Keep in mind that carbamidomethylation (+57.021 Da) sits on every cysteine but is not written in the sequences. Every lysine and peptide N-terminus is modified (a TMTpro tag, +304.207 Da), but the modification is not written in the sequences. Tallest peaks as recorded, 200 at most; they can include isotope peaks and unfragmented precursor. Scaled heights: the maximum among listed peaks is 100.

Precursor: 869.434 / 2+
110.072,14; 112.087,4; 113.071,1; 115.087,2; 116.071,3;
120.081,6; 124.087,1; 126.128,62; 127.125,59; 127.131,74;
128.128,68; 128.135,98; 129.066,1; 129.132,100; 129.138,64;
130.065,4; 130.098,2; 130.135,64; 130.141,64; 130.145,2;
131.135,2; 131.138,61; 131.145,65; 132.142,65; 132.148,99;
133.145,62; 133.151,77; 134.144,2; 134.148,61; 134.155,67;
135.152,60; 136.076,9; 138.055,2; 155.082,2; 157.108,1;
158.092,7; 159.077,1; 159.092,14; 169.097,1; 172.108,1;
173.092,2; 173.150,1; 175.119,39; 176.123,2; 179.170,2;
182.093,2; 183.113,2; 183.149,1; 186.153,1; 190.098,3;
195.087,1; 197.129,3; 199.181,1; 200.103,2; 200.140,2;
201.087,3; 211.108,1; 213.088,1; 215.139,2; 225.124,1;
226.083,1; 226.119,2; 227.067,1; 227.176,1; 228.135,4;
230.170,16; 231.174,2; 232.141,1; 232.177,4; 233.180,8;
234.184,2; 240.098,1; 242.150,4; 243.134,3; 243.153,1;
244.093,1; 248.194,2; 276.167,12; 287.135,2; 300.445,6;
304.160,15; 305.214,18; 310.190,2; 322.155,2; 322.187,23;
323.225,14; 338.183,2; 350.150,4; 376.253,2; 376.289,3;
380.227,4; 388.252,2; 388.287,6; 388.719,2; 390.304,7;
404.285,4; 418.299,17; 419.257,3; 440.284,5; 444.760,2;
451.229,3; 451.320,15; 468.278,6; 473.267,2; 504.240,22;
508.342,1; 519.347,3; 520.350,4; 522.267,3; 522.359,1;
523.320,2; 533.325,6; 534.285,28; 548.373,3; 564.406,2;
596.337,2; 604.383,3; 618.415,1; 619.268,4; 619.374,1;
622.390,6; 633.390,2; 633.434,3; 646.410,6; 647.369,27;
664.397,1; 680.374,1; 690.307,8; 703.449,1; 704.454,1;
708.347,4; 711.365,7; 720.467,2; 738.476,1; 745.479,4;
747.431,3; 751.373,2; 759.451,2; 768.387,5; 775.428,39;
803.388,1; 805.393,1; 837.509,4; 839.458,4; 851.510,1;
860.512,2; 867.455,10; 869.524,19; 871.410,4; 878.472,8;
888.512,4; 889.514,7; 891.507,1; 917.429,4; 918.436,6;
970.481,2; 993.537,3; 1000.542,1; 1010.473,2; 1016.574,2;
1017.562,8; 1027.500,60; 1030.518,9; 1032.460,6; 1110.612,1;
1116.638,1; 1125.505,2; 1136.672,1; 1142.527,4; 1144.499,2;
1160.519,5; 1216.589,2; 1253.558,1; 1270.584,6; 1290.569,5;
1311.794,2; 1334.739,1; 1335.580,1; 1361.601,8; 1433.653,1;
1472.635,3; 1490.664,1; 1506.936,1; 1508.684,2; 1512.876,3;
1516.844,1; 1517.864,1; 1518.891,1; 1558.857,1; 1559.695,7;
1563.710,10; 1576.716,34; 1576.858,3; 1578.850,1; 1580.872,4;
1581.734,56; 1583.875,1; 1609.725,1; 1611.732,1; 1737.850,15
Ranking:
- YQDGVYWAEFR (prob. 0.99)
Modifications: only the fixed ones; Molecular formula: C76[13C]7H113N17[15N]2O22; Intensity explained: 69%; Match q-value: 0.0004
Peaks accounted for: imm(R-NH3) (112.09), imm(F) (120.08), reporter ion (126.13), reporter ion (127.13), reporter ion (127.13), reporter ion (128.13), reporter ion (128.14), reporter ion (129.13), reporter ion (129.14), reporter ion (130.14), reporter ion (130.14), reporter ion (130.15), reporter ion (131.14), reporter ion (131.14), reporter ion (131.15), reporter ion (132.14), reporter ion (132.15), reporter ion (133.15), reporter ion (133.15), reporter ion (134.14), reporter ion (134.15), reporter ion (134.16), reporter ion (135.15), imm(Y) (136.08), y1-H2O (157.11), y1-NH3 (158.09), imm(W) (159.09), y1 (175.12), y1 isotope (176.12), cleaved tag (305.21), y2 (322.19), a1 (440.28), y3 (451.23), b1 (468.28), y4 (522.27), b2 (596.34), y5 (708.35), b3 (711.37), b4 (768.39), a5 (839.46), b5 (867.46), y6 (871.41), y7 (970.48), y8-NH3 (1010.47), y8 (1027.50), b6 (1030.52), y9-NH3 (1125.51), y9 (1142.53), b7 (1216.59), y10-NH3 (1253.56), y10 (1270.58), parent (1737.85)

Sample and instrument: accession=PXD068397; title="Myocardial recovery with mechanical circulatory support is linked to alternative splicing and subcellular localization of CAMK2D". Taxonomy: Homo sapiens. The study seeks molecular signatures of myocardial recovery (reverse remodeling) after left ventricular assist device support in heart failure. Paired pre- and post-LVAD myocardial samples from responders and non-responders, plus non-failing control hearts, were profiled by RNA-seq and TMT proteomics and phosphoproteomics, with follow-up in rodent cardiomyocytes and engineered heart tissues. Enzymatic digestion was performed using trypsin. MS instrument: Q Exactive HF-X. Fragments with a clear isotope pattern were recalculated as singly charged ions.